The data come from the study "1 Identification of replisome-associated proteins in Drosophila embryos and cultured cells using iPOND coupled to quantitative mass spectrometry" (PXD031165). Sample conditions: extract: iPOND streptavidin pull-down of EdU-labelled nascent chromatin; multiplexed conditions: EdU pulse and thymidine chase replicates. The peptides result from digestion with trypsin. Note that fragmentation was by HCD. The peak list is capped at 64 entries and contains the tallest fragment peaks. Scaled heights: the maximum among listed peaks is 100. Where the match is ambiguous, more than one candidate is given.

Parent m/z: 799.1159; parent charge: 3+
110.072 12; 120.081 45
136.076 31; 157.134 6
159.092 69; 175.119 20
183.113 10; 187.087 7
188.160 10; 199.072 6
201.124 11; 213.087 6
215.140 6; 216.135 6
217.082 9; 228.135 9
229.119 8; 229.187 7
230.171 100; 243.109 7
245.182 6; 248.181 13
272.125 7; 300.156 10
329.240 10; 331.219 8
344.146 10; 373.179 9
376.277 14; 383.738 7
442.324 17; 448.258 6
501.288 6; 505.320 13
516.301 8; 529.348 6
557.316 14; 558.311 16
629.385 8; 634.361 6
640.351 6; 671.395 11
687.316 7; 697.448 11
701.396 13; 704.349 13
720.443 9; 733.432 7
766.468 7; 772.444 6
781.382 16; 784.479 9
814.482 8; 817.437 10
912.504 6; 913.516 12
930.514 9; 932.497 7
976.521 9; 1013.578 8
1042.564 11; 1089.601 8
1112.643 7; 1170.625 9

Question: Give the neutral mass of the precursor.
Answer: 2394.326 Da, i.e. (m/z − 1.00728) × 3.

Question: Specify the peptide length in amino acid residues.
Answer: The peptide has 20 residues.

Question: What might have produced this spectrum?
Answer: [+229.1629]-VIPSASEEQLVQALGDLLQR [firm]

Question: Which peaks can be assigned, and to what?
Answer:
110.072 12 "?"; 120.081 45 "?"
136.076 31 "?"; 157.134 6 "?"
159.092 69 "?"; 175.119 20 "y1"
183.113 10 "?"; 187.087 7 "?"
188.160 10 "?"; 199.072 6 "?"
201.124 11 "?"; 213.087 6 "?"
215.140 6 "?"; 216.135 6 "?"
217.082 9 "?"; 228.135 9 "?"
229.119 8 "?"; 229.187 7 "?"
230.171 100 "tag ion"; 243.109 7 "?"
245.182 6 "?"; 248.181 13 "?"
272.125 7 "?"; 300.156 10 "?"
329.240 10 "b1"; 331.219 8 "?"
344.146 10 "?"; 373.179 9 "?"
376.277 14 "?"; 383.738 7 "?"
442.324 17 "b2"; 448.258 6 "?"
501.288 6 "?"; 505.320 13 "?"
516.301 8 "?"; 529.348 6 "y4"
557.316 14 "?"; 558.311 16 "?"
629.385 8 "?"; 634.361 6 "?"
640.351 6 "?"; 671.395 11 "?"
687.316 7 "?"; 697.448 11 "b5"
701.396 13 "y6"; 704.349 13 "?"
720.443 9 "?"; 733.432 7 "?"
766.468 7 "b6-H2O"; 772.444 6 "?"
781.382 16 "?"; 784.479 9 "b6"
814.482 8 "y7"; 817.437 10 "?"
912.504 6 "?"; 913.516 12 "b7"
930.514 9 "?"; 932.497 7 "?"
976.521 9 "?"; 1013.578 8 "y9"
1042.564 11 "b8"; 1089.601 8 "?"
1112.643 7 "y10"; 1170.625 9 "b9"

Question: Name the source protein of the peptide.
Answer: Probable 6-phosphogluconolactonase (Pgls, Q9VZ64), residues 10 to 29.